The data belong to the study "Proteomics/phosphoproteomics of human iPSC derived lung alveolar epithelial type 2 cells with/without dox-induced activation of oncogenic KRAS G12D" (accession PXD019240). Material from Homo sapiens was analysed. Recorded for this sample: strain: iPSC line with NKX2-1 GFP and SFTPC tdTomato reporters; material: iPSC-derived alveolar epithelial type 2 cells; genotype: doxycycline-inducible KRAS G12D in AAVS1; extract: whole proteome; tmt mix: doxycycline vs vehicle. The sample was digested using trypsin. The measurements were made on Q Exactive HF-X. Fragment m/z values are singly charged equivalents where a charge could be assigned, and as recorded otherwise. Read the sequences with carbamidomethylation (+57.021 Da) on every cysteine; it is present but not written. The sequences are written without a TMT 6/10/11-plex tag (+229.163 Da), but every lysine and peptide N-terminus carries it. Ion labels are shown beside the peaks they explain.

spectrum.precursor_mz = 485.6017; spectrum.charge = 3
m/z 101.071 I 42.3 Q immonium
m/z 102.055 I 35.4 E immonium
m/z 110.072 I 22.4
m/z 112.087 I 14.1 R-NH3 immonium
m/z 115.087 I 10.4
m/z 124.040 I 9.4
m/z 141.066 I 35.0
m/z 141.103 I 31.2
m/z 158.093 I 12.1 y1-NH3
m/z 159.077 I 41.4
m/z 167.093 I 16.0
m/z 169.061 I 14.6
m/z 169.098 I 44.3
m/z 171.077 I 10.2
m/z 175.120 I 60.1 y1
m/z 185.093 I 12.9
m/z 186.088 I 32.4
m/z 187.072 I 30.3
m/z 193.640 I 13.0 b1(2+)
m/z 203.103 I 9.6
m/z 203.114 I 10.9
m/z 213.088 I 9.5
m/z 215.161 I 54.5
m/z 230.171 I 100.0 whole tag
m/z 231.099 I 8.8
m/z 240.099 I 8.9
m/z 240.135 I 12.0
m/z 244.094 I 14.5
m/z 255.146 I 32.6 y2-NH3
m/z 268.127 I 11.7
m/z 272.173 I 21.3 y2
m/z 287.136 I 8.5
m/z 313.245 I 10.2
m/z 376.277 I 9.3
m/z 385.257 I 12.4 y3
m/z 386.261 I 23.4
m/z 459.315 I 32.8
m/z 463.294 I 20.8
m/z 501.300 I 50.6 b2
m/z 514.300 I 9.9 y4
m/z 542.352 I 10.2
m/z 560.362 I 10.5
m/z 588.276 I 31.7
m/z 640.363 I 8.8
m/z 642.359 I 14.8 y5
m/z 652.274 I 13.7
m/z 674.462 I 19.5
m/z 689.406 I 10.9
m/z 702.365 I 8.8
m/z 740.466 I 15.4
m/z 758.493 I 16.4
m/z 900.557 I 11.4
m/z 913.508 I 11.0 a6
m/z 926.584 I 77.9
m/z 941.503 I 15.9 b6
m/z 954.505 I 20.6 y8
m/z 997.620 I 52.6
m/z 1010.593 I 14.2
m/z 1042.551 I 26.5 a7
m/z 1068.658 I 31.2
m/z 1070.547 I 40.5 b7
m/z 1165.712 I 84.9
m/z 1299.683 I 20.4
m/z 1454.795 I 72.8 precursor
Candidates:
1. RDPSQQELPR (0.99)
Modified residues: only the fixed ones | Molecular formula: C58[13C]4H104N19[15N]O20 | Precursor error: -0.5 ppm | Matched intensity: 38% | Termini: one end was not made by the enzyme | Order not fixed by the main ion series: P3-Q5